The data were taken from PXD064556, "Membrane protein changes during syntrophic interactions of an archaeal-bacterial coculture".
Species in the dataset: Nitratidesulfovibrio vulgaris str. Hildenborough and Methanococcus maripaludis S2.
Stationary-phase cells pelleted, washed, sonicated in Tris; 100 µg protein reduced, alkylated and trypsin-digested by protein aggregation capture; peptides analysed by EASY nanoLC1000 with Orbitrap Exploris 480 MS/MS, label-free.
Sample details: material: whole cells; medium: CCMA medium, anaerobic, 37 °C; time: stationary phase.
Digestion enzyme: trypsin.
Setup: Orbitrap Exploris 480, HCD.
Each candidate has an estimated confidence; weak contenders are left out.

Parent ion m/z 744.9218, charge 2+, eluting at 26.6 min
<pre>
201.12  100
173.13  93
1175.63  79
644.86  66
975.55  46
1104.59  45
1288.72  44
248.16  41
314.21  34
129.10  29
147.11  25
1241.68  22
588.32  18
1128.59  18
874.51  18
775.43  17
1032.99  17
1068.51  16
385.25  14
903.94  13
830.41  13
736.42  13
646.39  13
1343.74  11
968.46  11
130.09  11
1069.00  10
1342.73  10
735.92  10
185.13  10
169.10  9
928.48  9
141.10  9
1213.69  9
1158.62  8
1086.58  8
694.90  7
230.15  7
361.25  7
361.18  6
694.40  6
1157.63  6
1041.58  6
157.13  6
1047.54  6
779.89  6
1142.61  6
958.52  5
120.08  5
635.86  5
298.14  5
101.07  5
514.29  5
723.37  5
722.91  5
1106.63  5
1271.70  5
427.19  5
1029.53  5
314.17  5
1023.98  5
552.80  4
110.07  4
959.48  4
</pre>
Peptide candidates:
  TVIAETVEREITK, very strong, 99%
Mods: none
Molecular formula: C64H113N17O23
Theoretical neutral mass: 1487.8195 Da
Explained intensity: 82%
Backbone bonds with an ion: 11 of 12
Organism: Nitratidesulfovibrio vulgaris
Order not fixed by the main ion series: R9-E10
Annotated peaks:
201.12 b2
173.13 a2
1175.63 y10
644.86 y11(2+)
975.55 y8
1104.59 y9
1288.72 y11
248.16 y2
314.21 b3
129.10 y1-H2O
147.11 y1
1241.68 b11
588.32 y10(2+)
1128.59 b10
874.51 y7
775.43 y6
385.25 b4
736.42 parent-H2O(2+)+i
646.39 y5
1343.74 b12+i
130.09 y1-NH3
1342.73 b12
735.92 parent-H2O(2+)
185.13 IA internal
1213.69 a11
1158.62 y10-NH3
1086.58 y9-H2O
694.90 y12(2+)+i
230.15 y2-H2O
361.25 y3
694.40 y12(2+)
1157.63 y10-H2O
157.13 IA-CO internal
958.52 y8-NH3
635.86 y11-H2O(2+)
514.29 b5
314.17 IAE internal
552.80 y9(2+)